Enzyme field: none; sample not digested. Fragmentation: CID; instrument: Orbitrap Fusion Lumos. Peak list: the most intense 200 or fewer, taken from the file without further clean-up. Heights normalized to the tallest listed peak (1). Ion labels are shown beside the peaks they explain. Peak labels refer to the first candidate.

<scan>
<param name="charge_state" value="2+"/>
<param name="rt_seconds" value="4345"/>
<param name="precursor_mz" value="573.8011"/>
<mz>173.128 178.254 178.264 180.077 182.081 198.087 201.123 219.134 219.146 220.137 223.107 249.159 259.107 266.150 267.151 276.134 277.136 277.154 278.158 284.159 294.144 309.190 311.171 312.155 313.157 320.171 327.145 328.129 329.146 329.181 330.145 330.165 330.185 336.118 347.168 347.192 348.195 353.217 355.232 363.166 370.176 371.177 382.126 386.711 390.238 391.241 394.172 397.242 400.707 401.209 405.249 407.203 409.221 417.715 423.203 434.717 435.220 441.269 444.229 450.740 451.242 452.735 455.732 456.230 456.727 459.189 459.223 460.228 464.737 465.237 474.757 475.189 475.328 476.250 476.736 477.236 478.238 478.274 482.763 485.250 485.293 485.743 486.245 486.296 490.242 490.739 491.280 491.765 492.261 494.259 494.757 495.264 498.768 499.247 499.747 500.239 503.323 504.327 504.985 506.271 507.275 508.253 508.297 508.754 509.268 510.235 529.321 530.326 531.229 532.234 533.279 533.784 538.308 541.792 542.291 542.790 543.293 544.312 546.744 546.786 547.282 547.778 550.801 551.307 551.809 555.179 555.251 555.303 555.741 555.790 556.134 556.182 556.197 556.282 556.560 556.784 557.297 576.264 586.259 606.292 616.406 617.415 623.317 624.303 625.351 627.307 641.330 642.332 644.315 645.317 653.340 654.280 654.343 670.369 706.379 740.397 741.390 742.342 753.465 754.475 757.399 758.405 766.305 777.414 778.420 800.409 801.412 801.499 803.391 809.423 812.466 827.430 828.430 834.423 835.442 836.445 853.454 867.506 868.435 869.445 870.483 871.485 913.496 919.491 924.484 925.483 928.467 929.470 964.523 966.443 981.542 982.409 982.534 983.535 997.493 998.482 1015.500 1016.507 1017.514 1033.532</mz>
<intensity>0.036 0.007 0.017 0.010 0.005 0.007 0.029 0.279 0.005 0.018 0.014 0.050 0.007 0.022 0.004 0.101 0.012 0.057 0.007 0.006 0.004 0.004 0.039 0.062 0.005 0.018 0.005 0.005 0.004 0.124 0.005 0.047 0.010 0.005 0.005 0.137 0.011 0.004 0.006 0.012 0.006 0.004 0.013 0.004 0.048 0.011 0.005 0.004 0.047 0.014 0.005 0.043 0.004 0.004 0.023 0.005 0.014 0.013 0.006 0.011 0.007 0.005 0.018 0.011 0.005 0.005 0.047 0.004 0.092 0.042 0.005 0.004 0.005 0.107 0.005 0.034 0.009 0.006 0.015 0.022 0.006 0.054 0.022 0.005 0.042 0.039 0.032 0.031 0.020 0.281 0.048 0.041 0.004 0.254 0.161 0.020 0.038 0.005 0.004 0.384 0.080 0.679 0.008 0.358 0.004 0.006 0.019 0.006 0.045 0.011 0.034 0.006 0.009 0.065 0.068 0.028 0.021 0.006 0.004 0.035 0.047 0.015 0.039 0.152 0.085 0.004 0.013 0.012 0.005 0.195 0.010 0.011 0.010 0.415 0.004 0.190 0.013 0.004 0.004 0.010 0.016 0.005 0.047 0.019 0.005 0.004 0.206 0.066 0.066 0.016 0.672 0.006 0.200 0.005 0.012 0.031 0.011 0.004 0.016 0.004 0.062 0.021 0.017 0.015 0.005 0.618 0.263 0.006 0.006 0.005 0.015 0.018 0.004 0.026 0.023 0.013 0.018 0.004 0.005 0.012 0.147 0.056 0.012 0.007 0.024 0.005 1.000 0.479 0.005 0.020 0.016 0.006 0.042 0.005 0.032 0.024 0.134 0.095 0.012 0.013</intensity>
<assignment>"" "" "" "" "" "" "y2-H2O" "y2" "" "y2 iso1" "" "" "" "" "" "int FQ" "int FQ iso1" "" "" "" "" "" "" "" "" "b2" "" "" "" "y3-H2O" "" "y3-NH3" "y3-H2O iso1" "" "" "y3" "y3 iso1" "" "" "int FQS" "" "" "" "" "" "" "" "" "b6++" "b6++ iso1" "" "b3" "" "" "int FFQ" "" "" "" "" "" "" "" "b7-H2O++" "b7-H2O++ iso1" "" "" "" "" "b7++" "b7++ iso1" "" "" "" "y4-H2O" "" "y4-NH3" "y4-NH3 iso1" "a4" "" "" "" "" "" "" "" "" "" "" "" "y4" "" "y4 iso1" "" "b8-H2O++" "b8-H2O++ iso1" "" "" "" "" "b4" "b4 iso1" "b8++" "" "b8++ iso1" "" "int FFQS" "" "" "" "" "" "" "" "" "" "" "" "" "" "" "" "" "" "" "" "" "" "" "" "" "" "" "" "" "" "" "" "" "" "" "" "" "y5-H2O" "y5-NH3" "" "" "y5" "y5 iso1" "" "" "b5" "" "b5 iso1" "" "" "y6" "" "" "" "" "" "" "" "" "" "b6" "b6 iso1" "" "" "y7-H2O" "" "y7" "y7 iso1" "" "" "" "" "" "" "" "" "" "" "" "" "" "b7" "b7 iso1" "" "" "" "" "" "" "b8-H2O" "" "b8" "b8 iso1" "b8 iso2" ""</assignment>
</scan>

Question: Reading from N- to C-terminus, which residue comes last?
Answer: It is leucine or isoleucine (L/I).

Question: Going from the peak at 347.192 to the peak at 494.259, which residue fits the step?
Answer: The gap amounts to 147.067; the matching residue is phenylalanine (F) at residue mass 147.068.

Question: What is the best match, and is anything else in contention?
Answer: RYSVFFQSL
Assignment confidence: 99%
Likely also present: IYLLIHNNF, charge 2, m/z 573.82; its peaks: 277.15 -> b2; 390.24 -> b3; 394.17 -> y3; 503.32 -> b4; 531.23 -> y4; 616.41 -> b5; 644.32 -> y5; 753.47 -> b6; 757.40 -> y6; 867.51 -> b7; 870.48 -> y7